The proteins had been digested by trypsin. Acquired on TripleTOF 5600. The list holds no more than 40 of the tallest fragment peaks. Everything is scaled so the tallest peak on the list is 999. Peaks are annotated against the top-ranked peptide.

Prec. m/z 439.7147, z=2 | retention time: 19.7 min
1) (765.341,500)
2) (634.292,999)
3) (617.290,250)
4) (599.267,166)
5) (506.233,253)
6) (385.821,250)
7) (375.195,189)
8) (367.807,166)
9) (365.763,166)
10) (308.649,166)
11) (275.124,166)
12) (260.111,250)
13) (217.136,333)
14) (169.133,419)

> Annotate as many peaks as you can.
217.136 a2 | 308.649 y5-H2O²⁺ | 375.195 y3 | 506.233 y4 | 634.292 y5 | 765.341 y6

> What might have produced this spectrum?
LMQMAER
Match confidence: very strong

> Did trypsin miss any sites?
None.

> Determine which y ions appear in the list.
y3, y4, y5 and y6.

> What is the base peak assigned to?
The peak at m/z 634.292 is assigned to y5, which represents the last 5 residues (QMAER), charge 1+.